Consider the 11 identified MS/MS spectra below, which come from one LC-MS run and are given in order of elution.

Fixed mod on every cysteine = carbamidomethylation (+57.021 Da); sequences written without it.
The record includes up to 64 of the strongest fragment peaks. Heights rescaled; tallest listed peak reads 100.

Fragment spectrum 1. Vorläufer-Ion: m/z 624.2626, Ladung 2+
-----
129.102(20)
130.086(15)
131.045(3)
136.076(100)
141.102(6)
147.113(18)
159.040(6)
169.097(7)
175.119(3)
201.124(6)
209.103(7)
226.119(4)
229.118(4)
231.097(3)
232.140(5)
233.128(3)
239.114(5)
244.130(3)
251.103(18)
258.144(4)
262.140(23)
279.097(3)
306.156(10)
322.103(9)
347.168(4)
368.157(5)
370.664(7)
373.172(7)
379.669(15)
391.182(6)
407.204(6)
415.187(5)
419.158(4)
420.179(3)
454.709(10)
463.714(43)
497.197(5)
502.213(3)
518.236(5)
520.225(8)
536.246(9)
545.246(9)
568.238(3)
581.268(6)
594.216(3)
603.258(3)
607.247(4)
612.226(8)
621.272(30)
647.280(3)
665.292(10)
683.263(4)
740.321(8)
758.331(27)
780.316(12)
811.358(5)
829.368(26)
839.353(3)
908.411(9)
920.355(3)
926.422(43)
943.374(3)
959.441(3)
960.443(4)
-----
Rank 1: [Carbamyl]-DYPAHTEEDK (confidence 99%)
Monoisotopic mass: 1246.5102 Da
Peak assignments:
y1	147.113
y2	262.140
y3	391.182
y4	520.225
y5	621.272
y6	758.331
y6^2	379.669
y7	829.368
y7^2	415.187
y8	926.422
y8^2	463.714
y9^2	545.246
b1	159.040
b2	322.103
b3	419.158
y1-H2O	129.102
y1-NH3	130.086
y2-H2O	244.130
y3-H2O	373.172
y4-H2O	502.213
y5-H2O	603.258
y6-H2O	740.321
y6-H2O^2	370.664
y7-H2O	811.358
y8-H2O	908.411
y8-H2O^2	454.709
y9-H2O^2	536.246
a1	131.045
int PA-CO	141.102
int PA	169.097
int AH	209.103
int TE	231.097
int HT	239.114
int PAH	306.156
int HTE	368.157
int PAHT	407.204
int HTEE	497.197
int PAHTEE	665.292
immonium Y	136.076

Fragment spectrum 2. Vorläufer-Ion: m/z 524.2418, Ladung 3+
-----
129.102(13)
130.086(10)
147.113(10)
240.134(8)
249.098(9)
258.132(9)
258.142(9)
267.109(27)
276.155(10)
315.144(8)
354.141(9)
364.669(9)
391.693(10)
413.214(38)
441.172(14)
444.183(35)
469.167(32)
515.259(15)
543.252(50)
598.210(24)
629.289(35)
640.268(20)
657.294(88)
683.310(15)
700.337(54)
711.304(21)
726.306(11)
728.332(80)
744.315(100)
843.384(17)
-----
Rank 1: [Carbamyl]-DREVNAVDSEHEK (confidence 99%)
Monoisotopic mass: 1569.7019 Da
Peak assignments:
y1	147.113
y2	276.155
y3	413.214
y5	629.289
y6	744.315
y7	843.384
b2	315.144
b3	444.183
b4	543.252
b5	657.294
b6	728.332
b6^2	364.669
y1-H2O	129.102
y1-NH3	130.086
y2-H2O	258.142
y6-H2O	726.306
b5-NH3	640.268
b6-NH3	711.304
a4	515.259
a6	700.337
int EH-H2O	249.098
int EH	267.109
int SEH	354.141
int DSEH	469.167

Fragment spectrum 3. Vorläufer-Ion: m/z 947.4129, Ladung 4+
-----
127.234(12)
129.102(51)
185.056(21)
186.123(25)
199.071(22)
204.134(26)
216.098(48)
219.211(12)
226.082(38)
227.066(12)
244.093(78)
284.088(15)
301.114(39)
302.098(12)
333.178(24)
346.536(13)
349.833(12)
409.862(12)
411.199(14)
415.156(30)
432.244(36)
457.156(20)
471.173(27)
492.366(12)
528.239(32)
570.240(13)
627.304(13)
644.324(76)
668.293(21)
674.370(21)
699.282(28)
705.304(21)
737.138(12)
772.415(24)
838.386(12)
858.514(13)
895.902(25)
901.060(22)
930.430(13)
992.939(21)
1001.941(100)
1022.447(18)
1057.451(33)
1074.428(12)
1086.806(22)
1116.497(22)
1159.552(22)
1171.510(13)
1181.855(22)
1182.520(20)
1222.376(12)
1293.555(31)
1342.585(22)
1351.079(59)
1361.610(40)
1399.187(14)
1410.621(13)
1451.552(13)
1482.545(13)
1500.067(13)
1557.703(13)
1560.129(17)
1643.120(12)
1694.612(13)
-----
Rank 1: NEGNLENEGKPEDEVEPDDEGKSDEEEKPDVEGK via the M+1 peak (confidence 90%)
Monoisotopic mass: 3784.6195 Da
Peak assignments:
y2	204.134
y3	333.178
y4	432.244
y6	644.324
y7	772.415
y10	1159.552
y12	1361.610
y15^2	838.386
y16^2	895.902
y18^2	1001.941
y18^3	668.293
y24^2	1351.079
y24^3	901.060
y29^3	1086.806
b2	244.093
b3	301.114
b4	415.156
b5	528.239
b11	1182.520
y1-H2O	129.102
y2-H2O	186.123
y6-NH3	627.304
y18-H2O^2	992.939
y19-H2O^2	1057.451
y21-H2O^2	1171.510
y24-NH3^2	1342.585
b2-H2O	226.082
b2-NH3	227.066
b3-NH3	284.088
b12-H2O	1293.555
b13-NH3^2	705.304
a2	216.098
int DEG	302.098
int EPDD	457.156
int PEDE	471.173
int PEDEV	570.240
int PEDEVE	699.282

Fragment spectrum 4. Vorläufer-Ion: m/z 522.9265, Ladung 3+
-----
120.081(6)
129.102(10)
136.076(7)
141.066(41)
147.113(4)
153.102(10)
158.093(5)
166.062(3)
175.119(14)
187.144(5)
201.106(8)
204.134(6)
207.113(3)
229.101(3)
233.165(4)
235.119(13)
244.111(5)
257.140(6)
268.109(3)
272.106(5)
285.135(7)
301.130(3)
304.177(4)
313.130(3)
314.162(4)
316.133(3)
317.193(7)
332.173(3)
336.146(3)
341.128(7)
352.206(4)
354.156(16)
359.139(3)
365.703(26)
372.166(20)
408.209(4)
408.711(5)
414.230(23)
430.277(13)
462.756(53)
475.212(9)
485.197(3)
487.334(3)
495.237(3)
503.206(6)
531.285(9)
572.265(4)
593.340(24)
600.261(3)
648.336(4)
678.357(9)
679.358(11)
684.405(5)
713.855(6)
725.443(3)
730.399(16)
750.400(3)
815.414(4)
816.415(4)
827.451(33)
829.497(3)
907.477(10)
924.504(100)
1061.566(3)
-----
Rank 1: [Carbamyl]-PMSFHPPHYLAAR (confidence 99%)
Monoisotopic mass: 1565.7562 Da
Peak assignments:
y1	175.119
y3	317.193
y4	430.277
y5	593.340
y6	730.399
y6^2	365.703
y7	827.451
y7^2	414.230
y8	924.504
y8^2	462.756
y9	1061.566
y9^2	531.285
y11^2	648.336
y12^2	713.855
b1	141.066
b2	272.106
b3	359.139
y1-NH3	158.093
y8-NH3	907.477
b3-H2O	341.128
b5-H2O^2	313.130
a2	244.111
int HP	235.119
int FH-CO	257.140
int FH	285.135
int HY	301.130
int HPP	332.173
int SFH-H2O	354.156
int SFH	372.166
int PPHY	495.237
int MSFH	503.206
int PPHYLA	679.358
immonium F	120.081
immonium Y	136.076

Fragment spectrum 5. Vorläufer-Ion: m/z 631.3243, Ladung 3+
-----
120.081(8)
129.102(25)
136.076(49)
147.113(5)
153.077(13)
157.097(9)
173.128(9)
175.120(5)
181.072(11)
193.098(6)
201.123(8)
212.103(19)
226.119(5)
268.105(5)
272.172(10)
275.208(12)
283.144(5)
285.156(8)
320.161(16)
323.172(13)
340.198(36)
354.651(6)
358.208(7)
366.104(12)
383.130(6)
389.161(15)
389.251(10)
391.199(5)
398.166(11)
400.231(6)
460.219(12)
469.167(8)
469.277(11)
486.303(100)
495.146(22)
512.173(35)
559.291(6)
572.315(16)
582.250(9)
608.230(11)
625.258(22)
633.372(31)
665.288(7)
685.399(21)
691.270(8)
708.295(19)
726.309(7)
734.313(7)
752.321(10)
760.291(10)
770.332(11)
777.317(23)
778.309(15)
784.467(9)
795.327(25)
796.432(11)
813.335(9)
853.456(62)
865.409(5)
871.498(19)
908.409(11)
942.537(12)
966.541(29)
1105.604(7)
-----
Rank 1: [Carbamyl]-HSDELTSLLGYFPNKK (confidence 99%)
Monoisotopic mass: 1890.9476 Da
Peak assignments:
y1	147.113
y2	275.208
y3	389.251
y4	486.303
y5	633.372
y6	796.432
y7	853.456
y8	966.541
b1	181.072
b2	268.105
b3	383.130
b4	512.173
b5	625.258
b6	726.309
b7	813.335
y1-H2O	129.102
y4-NH3	469.277
b6-H2O	708.295
b6-H2O^2	354.651
b7-H2O	795.327
b7-H2O^2	398.166
b8-H2O	908.409
a1	153.077
int SL-CO	173.128
int SL	201.123
int PN	212.103
int PNK	340.198
immonium F	120.081
immonium Y	136.076

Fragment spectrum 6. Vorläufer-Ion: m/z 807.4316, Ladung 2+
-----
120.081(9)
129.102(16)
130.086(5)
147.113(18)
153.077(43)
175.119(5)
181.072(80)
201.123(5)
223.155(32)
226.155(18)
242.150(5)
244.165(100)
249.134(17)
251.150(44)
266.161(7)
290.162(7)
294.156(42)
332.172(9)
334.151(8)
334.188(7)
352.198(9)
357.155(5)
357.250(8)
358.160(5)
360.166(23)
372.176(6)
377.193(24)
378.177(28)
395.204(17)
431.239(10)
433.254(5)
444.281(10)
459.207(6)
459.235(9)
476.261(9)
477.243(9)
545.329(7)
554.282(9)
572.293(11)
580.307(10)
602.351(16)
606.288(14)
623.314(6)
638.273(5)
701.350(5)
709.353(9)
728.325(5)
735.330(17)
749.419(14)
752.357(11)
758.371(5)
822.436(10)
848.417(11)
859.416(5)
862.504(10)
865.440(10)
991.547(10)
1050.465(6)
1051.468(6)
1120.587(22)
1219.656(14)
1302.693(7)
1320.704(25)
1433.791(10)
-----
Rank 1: [Carbamyl]-HLTVEELFGTSLPK (confidence 99%)
Monoisotopic mass: 1612.8461 Da
Peak assignments:
y1	147.113
y2	244.165
y3	357.250
y4	444.281
y5	545.329
y6	602.351
y7	749.419
y8	862.504
y9	991.547
y10	1120.587
y11	1219.656
y12	1320.704
y13	1433.791
b1	181.072
b2	294.156
b3	395.204
b5	623.314
b6	752.357
b7	865.440
y1-H2O	129.102
y1-NH3	130.086
y2-H2O	226.155
y12-H2O	1302.693
b3-H2O	377.193
b4-H2O	476.261
a1	153.077
a2	266.161
int TV	201.123
int VEE	358.160
int EEL	372.176
int TVEE	459.207
immonium F	120.081

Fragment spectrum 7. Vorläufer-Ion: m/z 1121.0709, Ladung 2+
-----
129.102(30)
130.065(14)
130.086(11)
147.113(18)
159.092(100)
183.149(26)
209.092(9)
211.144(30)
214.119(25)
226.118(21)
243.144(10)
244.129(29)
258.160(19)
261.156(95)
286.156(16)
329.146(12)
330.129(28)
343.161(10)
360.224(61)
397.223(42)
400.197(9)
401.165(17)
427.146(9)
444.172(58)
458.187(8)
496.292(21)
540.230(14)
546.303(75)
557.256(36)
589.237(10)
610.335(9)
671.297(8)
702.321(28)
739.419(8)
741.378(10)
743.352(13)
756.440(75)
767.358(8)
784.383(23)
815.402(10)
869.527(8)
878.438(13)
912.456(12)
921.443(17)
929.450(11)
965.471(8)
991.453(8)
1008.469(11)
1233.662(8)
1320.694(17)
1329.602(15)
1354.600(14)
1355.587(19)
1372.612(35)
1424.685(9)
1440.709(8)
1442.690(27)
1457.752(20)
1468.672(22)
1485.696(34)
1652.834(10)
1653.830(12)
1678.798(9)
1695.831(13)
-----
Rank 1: [Carbamyl]-AVDDLNLHSYSNLPIWVNK (confidence 99%)
Monoisotopic mass: 2240.1226 Da
Peak assignments:
y1	147.113
y2	261.156
y3	360.224
y4	546.303
y6	756.440
y7	869.527
y10	1233.662
y11	1320.694
y12	1457.752
b2	214.119
b3	329.146
b4	444.172
b5	557.256
b6	671.297
b7	784.383
b8	921.443
b9	1008.469
b12	1372.612
b13	1485.696
b13^2	743.352
b15	1695.831
y1-H2O	129.102
y1-NH3	130.086
y2-H2O	243.144
y2-NH3	244.129
y6-NH3	739.419
b7-NH3	767.358
b9-NH3	991.453
b12-H2O	1354.600
b12-NH3	1355.587
b13-NH3	1468.672
b15-NH3	1678.798
int LP-CO	183.149
int LP	211.144
int WV-CO	258.160
int WV	286.156
int VDD	330.129
int DLN	343.161
int PIW	397.223
int WVN	400.197
int DDLN	458.187
int PIWV	496.292
int PIWVN	610.335
immonium W	159.092

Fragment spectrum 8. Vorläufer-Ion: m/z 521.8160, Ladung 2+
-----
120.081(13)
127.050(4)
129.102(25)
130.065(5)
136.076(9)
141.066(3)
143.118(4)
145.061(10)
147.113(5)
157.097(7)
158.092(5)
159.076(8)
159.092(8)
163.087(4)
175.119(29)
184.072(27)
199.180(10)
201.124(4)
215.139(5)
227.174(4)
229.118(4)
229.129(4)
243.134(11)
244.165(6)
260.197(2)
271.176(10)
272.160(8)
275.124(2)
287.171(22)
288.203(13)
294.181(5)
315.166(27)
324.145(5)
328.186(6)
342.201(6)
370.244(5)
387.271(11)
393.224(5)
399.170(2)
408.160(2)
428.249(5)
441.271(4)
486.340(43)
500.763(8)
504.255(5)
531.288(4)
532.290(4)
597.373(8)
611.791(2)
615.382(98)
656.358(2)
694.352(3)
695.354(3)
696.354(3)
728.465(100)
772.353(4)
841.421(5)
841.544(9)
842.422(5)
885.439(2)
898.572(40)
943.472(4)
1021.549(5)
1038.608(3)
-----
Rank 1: [Carbamyl]-TGLIEVVLR (confidence 99%)
Monoisotopic mass: 1041.6182 Da
Peak assignments:
y1	175.119
y2	288.203
y3	387.271
y4	486.340
y5	615.382
y6	728.465
y7	841.544
y8	898.572
b1	145.061
b3	315.166
b4	428.249
b6	656.358
y1-NH3	158.092
y2-NH3	271.176
y3-NH3	370.244
y5-H2O	597.373
b2-H2O	184.072
a3	287.171
int LI-CO	199.180
int EV-CO	201.124
int IE-CO	215.139
int LI	227.174
int EV	229.118
int IE	243.134
int EVV	328.186
int IEV	342.201
int IEVV	441.271

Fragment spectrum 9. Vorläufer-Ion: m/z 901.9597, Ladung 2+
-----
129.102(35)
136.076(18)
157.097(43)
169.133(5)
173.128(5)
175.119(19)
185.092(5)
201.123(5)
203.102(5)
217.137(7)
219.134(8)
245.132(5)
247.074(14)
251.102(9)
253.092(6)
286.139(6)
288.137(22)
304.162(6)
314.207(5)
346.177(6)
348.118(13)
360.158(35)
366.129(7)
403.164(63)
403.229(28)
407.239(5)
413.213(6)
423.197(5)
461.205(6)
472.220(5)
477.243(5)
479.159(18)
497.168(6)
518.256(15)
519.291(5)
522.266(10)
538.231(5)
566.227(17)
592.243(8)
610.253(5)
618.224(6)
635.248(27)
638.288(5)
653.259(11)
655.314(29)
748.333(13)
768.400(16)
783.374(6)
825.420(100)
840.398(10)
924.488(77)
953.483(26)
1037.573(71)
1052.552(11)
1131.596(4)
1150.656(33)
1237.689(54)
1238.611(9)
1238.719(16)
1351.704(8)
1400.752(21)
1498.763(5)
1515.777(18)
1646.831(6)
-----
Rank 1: [Carbamyl]-LMDYSLLVGIHDVER (confidence 99%)
Monoisotopic mass: 1801.9033 Da
Peak assignments:
y1	175.119
y2	304.162
y3	403.229
y4	518.256
y5	655.314
y6	768.400
y7	825.420
y7^2	413.213
y8	924.488
y9	1037.573
y9^2	519.291
y10	1150.656
y11	1237.689
y12	1400.752
y13	1515.777
y14	1646.831
b1	157.097
b2	288.137
b3	403.164
b4	566.227
b5	653.259
y5-NH3	638.288
y13-NH3	1498.763
b5-H2O	635.248
b6-H2O	748.333
a1	129.102
a4	538.231
int SL-CO	173.128
int SL	201.123
int MD	247.074
int YS	251.102
int HD	253.092
int SLL	314.207
int DYS-H2O	348.118
int DYS	366.129
int VGIH	407.239
int GIHD	423.197
int MDYS	497.168
immonium Y	136.076

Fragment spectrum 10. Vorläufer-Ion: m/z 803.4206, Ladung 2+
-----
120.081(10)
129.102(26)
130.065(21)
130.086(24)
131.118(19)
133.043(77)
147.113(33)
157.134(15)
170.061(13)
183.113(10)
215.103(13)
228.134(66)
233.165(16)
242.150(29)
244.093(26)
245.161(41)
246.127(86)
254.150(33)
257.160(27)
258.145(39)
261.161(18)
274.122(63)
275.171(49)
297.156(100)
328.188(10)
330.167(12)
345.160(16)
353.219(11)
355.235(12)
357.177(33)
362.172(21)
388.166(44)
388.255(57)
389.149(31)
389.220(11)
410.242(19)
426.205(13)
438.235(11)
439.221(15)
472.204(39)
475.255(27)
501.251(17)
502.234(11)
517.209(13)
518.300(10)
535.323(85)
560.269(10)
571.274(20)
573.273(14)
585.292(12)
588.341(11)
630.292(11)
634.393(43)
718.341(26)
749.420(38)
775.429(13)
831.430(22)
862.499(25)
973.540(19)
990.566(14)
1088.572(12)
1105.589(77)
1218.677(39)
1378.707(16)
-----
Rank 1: [Carbamyl]-ALCIDQLDVFLQK (confidence 99%)
Monoisotopic mass: 1604.8232 Da
Peak assignments:
y1	147.113
y2	275.171
y3	388.255
y4	535.323
y5	634.393
y6	749.420
y7	862.499
y8	990.566
y9	1105.589
y10	1218.677
y11	1378.707
b2	228.134
b3	388.166
b4	501.251
y1-H2O	129.102
y1-NH3	130.086
y2-H2O	257.160
y2-NH3	258.145
y4-NH3	518.300
y8-NH3	973.540
y9-NH3	1088.572
int LDV	328.188
int IDQ	357.177
int DVF	362.172
int CID	389.149
int FLQ	389.220
int DQLD	472.204
int LDVF	475.255
int LCID	502.234
int CIDQ	517.209
immonium F	120.081
immonium C(cam)	133.043

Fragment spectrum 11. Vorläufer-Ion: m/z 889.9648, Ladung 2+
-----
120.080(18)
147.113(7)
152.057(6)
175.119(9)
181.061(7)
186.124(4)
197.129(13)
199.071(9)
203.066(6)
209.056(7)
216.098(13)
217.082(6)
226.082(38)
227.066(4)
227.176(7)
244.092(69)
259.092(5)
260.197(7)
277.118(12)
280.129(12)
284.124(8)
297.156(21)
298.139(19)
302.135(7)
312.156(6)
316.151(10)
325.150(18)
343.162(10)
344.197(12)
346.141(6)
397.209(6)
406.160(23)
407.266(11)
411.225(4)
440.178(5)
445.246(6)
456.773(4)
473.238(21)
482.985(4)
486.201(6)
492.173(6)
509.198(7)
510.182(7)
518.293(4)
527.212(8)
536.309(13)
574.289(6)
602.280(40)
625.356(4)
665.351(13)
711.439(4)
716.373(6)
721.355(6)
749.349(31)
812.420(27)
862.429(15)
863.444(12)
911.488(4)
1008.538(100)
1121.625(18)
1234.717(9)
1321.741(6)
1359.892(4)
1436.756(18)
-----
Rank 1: ENVN[Deamidated]SLLPVFEEFLK (confidence 99%)
Monoisotopic mass: 1777.9138 Da
Peak assignments:
y1	147.113
y2	260.197
y3	407.266
y4	536.309
y5	665.351
y6	812.420
y7	911.488
y8	1008.538
y9	1121.625
y10	1234.717
y11	1321.741
y12	1436.756
b2	244.092
b3	343.162
y4-H2O	518.293
b2-H2O	226.082
b2-NH3	227.066
b3-H2O	325.150
b4-H2O	440.178
b5-H2O	527.212
a2	216.098
int PV	197.129
int N[Deamidated]S	203.066
int LL	227.176
int EE	259.092
int FE	277.118
int VN[Deamidated]S-H2O	284.124
int N[Deamidated]SL-H2O	298.139
int VN[Deamidated]S	302.135
int N[Deamidated]SL	316.151
int PVF	344.197
int FEE	406.160
int PVFE	473.238
int PVFEE	602.280
int PVFEEF	749.349
immonium F	120.080

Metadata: The sample was obtained from Homo sapiens. Experimental condition: clinical group: histologically normal; time: adult; material: CD4+ T cells; extract: basic reversed-phase peptide fractionation; method: basic reversed-phase fractionation, LTQ Orbitrap Elite; fraction: 13. Proteolytic enzyme: trypsin. Spectra were acquired by HCD fragmentation.